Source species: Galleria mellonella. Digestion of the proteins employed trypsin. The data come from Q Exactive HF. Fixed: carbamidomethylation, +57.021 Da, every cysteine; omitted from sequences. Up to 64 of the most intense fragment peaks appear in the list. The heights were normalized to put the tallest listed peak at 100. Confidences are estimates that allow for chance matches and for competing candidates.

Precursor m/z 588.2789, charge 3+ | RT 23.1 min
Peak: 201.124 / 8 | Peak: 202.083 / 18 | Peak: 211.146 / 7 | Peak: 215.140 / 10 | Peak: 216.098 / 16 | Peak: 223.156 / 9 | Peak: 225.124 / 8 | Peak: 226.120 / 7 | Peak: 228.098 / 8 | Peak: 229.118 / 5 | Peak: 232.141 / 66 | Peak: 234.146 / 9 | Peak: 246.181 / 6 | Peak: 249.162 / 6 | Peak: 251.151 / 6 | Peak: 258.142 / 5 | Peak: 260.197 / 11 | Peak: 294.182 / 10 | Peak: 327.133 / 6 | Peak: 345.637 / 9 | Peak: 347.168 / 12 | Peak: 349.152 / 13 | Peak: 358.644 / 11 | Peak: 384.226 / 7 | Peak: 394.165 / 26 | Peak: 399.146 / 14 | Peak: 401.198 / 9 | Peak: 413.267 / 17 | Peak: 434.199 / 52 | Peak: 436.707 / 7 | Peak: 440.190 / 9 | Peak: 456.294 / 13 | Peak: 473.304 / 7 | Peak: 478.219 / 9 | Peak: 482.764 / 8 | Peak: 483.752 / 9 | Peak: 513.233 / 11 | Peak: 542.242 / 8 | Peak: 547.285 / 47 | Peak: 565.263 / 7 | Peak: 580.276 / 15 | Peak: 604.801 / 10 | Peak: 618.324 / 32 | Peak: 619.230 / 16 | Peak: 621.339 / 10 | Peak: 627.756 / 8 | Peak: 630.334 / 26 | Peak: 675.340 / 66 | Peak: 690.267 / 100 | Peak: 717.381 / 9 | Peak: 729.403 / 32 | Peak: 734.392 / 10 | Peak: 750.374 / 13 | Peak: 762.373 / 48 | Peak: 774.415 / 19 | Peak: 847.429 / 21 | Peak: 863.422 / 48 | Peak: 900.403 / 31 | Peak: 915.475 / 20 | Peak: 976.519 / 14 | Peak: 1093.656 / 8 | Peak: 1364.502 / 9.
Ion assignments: y2 = 232.141, y3 = 347.168, y4 = 434.199, y5 = 547.285, y6 = 618.324, y7 = 675.340, y8 = 762.373, y9 = 863.422, b3 = 399.146, b5 = 619.230, b6 = 690.267, b6^2 = 345.637, b7^2 = 394.165, b8 = 900.403, int LS = 201.124, int PL = 211.146, int LT = 215.140, int SGA = 216.098, int GAP = 226.120
Possible sequences:
1) CTHYGAPLTSGALSDGR, probability 0.99
Elemental formula: C73H115N23O26S | Error: +2.5 ppm | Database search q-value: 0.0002 | Taxon: Galleria mellonella | Measured neutral mass: 1761.815 Da